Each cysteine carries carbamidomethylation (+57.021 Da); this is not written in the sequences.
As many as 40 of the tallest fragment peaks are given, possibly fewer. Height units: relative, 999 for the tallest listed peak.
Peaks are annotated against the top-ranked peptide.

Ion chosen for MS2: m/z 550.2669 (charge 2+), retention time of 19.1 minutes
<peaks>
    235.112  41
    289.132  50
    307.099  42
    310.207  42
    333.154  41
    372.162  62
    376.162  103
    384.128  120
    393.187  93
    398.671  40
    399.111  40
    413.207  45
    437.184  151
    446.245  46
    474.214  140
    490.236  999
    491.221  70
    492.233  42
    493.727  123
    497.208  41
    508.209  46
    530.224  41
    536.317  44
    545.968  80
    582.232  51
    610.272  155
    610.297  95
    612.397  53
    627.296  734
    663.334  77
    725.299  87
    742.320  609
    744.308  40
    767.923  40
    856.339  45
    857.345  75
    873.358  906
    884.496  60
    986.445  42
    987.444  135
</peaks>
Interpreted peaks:
m/z 393.187: y3 +SMR
m/z 490.236: y4 +P
m/z 627.296: y5 +H
m/z 742.320: y6 +D
m/z 873.358: y7 +M
m/z 437.184: y7++
m/z 986.445: y8 +I
m/z 493.727: y8++
m/z 610.297: b5
m/z 289.132: y2-NH3
m/z 376.162: y3-NH3
m/z 610.272: y5-NH3
m/z 725.299: y6-NH3
m/z 856.339: y7-NH3
m/z 384.128: int(MDH)
Assignment: LIMDHPSMR
Certainty: very strong, 99%
PTMs: none | Elemental formula: C46H78N14O13S2 | Theoretical neutral mass: 1098.5314 Da | Mass error: -11.1 ppm | Share of listed intensity explained: 75% | Order not shown by the fragments: S7-R9

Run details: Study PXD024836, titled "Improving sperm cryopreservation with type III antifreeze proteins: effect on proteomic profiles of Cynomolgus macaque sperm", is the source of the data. The protease here was trypsin. Data acquired on timsTOF Pro.